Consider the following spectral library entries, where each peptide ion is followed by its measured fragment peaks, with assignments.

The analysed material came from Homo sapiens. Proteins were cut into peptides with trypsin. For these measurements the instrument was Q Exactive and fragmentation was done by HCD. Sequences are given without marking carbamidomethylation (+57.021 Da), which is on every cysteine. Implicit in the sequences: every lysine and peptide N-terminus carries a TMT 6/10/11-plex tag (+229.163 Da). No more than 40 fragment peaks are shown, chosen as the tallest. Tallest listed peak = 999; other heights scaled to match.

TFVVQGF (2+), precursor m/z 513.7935
120.081 | 386 [Imm-F]
140.082 | 22
141.066 | 11
166.086 | 365 [y1]
168.077 | 33
169.060 | 26
173.149 | 11
175.119 | 12
176.159 | 12
177.102 | 130
186.087 | 31 [int QG]
223.108 | 115 [y2]
228.134 | 26 [int VQ]
230.170 | 154 [whole tag]
274.187 | 23
287.191 | 33
288.134 | 11
303.223 | 51 [a1]
313.207 | 12
331.218 | 250 [b1]
333.155 | 74 [y3-H2O]
376.274 | 38
434.260 | 36
450.291 | 122 [a2]
460.276 | 48 [b2-H2O]
477.282 | 25
478.286 | 789 [b2]
549.360 | 263 [a3]
576.353 | 38
577.354 | 999 [b3]
648.427 | 48 [a4]
675.434 | 10
676.423 | 258 [b4]
693.449 | 30
767.403 | 11
804.480 | 48 [b5]
ID confidence: very strong

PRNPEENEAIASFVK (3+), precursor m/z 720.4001
120.081 | 144 [Imm-F]
136.076 | 258
159.092 | 135
167.093 | 256
230.170 | 999 [whole tag]
248.181 | 330
373.257 | 122
376.276 | 995 [y1]
393.234 | 127
447.313 | 163
457.298 | 114
457.756 | 239
471.755 | 280
471.815 | 120
472.256 | 489
475.344 | 372 [y2]
476.758 | 281 [b6^2+]
485.813 | 190
508.293 | 111
533.778 | 315 [b7^2+]
556.296 | 167
562.807 | 175
563.308 | 358
580.338 | 124 [b3-NH3]
584.301 | 433
598.300 | 906 [b8^2+]
622.413 | 213 [y3]
633.818 | 719 [b9^2+]
645.377 | 149
690.359 | 129 [b10^2+]
709.445 | 378 [y4]
748.421 | 212
780.481 | 554 [y5]
814.959 | 138
872.420 | 131
901.497 | 206
902.498 | 226
932.503 | 118
1195.590 | 161 [b8]
1266.619 | 195 [b9]
ID confidence: very strong

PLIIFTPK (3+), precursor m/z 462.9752
120.081 | 475 [Imm-F]
150.118 | 21
167.055 | 18
176.107 | 57
181.097 | 23
186.092 | 31
203.118 | 10
221.129 | 32 [int FT-CO]
230.170 | 343 [whole tag]
233.165 | 21
237.168 | 210 [y2^2+]
249.123 | 32 [int FT]
316.203 | 19
327.223 | 18 [b1]
359.028 | 36
360.029 | 73
375.273 | 20
376.276 | 428 [y1]
386.260 | 11
412.312 | 196 [a2]
439.303 | 24
440.307 | 777 [b2]
472.326 | 35
473.329 | 924 [y2]
525.397 | 183 [a3]
530.350 | 23
552.387 | 31
553.391 | 999 [b3]
556.365 | 25 [y3-H2O]
574.377 | 83 [y3]
584.361 | 31
638.481 | 50 [a4]
665.478 | 18
666.476 | 459 [b4]
703.433 | 38 [y4-H2O]
721.449 | 30 [y4]
785.549 | 39 [a5]
813.544 | 79 [b5]
ID confidence: very strong

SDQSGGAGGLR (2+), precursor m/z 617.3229
158.092 | 132 [y1-NH3]
175.119 | 644 [y1]
230.170 | 669 [whole tag]
248.180 | 110
271.176 | 105 [y2-NH3]
276.655 | 64
283.701 | 69
289.207 | 90 [a1]
312.862 | 59
317.201 | 140 [b1]
325.012 | 55
328.198 | 137 [y3-NH3]
381.184 | 123
382.275 | 58
385.217 | 124 [y4-NH3]
432.230 | 740 [b2]
436.210 | 67
444.556 | 69
551.230 | 71
587.325 | 91 [y7]
608.813 | 87 [p-NH3^2+]
640.118 | 67
674.359 | 81 [y8]
760.697 | 63
761.363 | 326 [b6]
784.408 | 87 [y9-H2O]
785.389 | 218 [y9-NH3]
802.417 | 750 [y9]
805.408 | 85
832.401 | 125 [b7]
889.422 | 386 [b8]
918.448 | 94 [a9]
946.439 | 634 [b9]
1004.477 | 219
1062.499 | 77
1075.510 | 558
1078.525 | 266
1079.521 | 999
1144.239 | 78
1224.591 | 72
ID confidence: very strong

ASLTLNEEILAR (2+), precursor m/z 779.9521
120.081 | 367
136.076 | 132
158.093 | 109 [y1-NH3]
175.119 | 450 [y1]
186.153 | 82
188.159 | 45
229.130 | 49 [y2-NH3]
230.170 | 999 [whole tag]
244.093 | 97 [int NE]
248.181 | 809
273.212 | 160 [a1]
301.208 | 195 [b1]
329.239 | 84
376.276 | 260
388.239 | 245 [b2]
472.324 | 139 [y4]
473.327 | 141 [a3]
501.325 | 155 [b3]
514.319 | 106
597.281 | 81
601.363 | 170 [y5]
602.371 | 274 [b4]
715.456 | 156 [b5]
770.950 | 101 [p-H2O^2+]
829.499 | 156 [b6]
840.410 | 158
889.940 | 73
953.426 | 86
957.541 | 79 [y8]
958.540 | 137 [b7]
1058.590 | 206 [y9]
1087.583 | 321 [b8]
1171.669 | 103 [y10]
1200.670 | 96 [b9]
1258.706 | 213 [y11]
1329.749 | 145
1383.754 | 46
1400.784 | 319
1401.779 | 608
1404.779 | 198
ID confidence: very strong